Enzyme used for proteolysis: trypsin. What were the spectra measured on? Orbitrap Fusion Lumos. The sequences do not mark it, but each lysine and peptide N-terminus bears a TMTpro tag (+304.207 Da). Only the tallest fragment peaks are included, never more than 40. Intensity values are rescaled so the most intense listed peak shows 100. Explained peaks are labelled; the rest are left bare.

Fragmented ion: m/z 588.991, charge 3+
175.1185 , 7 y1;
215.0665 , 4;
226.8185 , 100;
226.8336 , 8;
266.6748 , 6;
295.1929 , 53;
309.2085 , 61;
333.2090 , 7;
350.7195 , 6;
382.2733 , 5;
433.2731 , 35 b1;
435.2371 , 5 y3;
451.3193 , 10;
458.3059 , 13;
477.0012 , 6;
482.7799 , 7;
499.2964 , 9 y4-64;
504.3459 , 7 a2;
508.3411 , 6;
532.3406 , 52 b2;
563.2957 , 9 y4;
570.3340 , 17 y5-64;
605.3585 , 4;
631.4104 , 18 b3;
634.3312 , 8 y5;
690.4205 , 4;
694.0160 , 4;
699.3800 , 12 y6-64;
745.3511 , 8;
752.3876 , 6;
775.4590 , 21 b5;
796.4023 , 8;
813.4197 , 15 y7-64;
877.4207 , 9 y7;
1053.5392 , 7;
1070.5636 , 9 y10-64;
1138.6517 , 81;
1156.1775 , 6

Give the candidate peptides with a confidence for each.
QVVSGLNEAQLM(ox)R, 99%